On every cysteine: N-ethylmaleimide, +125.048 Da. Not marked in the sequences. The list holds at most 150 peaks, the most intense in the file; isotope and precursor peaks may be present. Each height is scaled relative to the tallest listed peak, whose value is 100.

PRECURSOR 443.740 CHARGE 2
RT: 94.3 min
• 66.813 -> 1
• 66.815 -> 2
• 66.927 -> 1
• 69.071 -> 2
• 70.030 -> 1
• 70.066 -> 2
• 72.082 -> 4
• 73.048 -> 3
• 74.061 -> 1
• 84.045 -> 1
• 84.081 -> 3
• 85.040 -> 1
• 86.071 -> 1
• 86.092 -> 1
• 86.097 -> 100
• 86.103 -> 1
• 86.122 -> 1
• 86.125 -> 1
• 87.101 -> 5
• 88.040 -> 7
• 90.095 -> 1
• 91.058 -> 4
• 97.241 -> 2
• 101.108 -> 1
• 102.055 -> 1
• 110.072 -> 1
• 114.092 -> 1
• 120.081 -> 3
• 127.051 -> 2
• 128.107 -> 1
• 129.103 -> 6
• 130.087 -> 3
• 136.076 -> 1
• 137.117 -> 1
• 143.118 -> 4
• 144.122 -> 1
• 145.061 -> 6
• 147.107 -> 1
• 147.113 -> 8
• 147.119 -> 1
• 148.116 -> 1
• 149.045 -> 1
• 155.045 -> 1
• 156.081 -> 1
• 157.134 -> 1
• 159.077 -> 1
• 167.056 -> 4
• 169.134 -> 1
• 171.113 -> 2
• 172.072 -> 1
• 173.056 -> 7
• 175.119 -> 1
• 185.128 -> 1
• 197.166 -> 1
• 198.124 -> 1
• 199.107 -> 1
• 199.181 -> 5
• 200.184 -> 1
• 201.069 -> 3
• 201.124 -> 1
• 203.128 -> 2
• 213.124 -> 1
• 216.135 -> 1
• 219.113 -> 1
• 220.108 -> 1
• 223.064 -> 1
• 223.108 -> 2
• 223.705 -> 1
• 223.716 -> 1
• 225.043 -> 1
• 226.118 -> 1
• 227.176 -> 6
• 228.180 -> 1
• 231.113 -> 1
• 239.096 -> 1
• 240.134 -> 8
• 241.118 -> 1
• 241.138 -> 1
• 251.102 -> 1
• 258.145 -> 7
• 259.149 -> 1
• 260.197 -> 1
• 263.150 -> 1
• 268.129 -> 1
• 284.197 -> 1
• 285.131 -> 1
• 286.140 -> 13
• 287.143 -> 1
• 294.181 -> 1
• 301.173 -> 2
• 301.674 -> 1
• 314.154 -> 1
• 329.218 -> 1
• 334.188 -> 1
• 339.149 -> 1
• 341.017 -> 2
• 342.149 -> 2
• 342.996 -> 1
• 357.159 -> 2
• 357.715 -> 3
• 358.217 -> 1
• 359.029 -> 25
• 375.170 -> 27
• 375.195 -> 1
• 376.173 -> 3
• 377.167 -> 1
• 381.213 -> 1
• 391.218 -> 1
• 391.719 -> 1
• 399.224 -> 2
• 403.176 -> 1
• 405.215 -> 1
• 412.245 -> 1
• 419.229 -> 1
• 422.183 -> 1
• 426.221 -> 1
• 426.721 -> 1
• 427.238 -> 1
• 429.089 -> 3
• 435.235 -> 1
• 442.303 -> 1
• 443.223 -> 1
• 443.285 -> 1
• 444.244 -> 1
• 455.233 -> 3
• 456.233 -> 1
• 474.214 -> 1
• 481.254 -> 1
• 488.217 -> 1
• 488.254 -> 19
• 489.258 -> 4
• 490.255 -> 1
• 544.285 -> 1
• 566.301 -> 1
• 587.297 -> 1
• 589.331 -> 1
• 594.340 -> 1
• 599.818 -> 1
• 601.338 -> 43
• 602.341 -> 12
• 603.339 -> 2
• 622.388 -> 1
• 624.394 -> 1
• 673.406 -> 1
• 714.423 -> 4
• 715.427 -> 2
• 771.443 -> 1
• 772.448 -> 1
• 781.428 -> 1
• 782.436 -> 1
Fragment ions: y1 (147.113), y2 (375.170), y3 (488.254), y4 (601.338), y4^2 (301.173), y5 (714.423), y5^2 (357.715), y6 (771.443), b2 (173.056), b3 (286.140), b4 (399.224), y1-18 (129.103), y1-17 (130.087), y2-18 (357.159), b2-18 (155.045), b3-18 (268.129), b4-18 (381.213), a1 (88.040), a2 (145.061), a3 (258.145), GI-28 internal (143.118), GI internal (171.113), IL-28 internal (199.181), IL internal (227.176), GIL internal (284.197), LC-28 internal (314.154), LC internal (342.149), LLC internal (455.233), Imm-K-17 (84.081), Imm-L/I (86.097), Imm-K (101.108), GI-28 internal isotope (144.122), y1 isotope (148.116), IL-28 internal isotope (200.184), IL internal isotope (228.180), a3 isotope (259.149), b3 isotope (287.143), y4^2 isotope (301.674), y5^2 isotope (358.217), y2 isotope (376.173), LLC internal isotope (456.233), y3 isotope (489.258), y4 isotope (602.341), y4 2nd isotope (603.339), y5 isotope (715.427), y6 isotope (772.448)
Top candidate: DGILLCK
Confidence in the match: very strong, 99%
Formula: C39H67N9O12S

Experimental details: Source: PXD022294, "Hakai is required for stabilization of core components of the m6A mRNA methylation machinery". The sample comes from Drosophila melanogaster. Conditions of this sample: strain: S2R+; material: cells; silac mix: Hakai knockdown (heavy) vs lacZ control knockdown (light), forward. The digestion used trypsin. Acquired on Q Exactive Plus with HCD.